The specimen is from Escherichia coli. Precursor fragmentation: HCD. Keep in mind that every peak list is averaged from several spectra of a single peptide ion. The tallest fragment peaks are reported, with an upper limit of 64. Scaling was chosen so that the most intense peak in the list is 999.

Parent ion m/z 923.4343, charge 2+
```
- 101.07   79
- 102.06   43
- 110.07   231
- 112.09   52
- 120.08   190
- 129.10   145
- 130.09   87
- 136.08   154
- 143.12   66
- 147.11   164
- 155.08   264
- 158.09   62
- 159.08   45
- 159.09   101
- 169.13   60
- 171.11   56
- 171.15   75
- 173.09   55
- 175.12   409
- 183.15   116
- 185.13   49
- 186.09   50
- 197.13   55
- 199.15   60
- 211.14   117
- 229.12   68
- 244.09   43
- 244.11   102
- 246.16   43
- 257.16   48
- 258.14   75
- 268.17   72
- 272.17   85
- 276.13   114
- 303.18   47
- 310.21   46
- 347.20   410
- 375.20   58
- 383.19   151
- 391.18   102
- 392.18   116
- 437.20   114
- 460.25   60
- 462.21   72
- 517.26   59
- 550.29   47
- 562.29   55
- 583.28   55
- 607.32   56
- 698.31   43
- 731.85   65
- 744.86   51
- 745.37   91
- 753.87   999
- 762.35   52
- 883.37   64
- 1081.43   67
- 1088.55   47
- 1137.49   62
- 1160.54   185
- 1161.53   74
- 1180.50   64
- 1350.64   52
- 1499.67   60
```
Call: PGIDAEDAN[Deamidated]VQQFNAQK
Assignment confidence: fairly confident
Modifications: deamidation on N9 | Formula: C78H120N22O30 | Intensity explained: 22% | Backbone bonds with an ion: 8 of 16 | Order not fixed by the main ion series: P1-G2, A5-E6, A8-Q12, N14-Q16
Ion assignments: 147.11 is y1, 460.25 is y4, 607.32 is y5, 155.08 is b2, 268.17 is b3, 383.19 is b4, 583.28 is b6, 698.31 is b7, 129.10 is y1-H2O, 130.09 is y1-NH3, 257.16 is y2-H2O, 258.14 is y2-NH3, 101.07 is immonium Q, 102.06 is immonium E, 120.08 is immonium F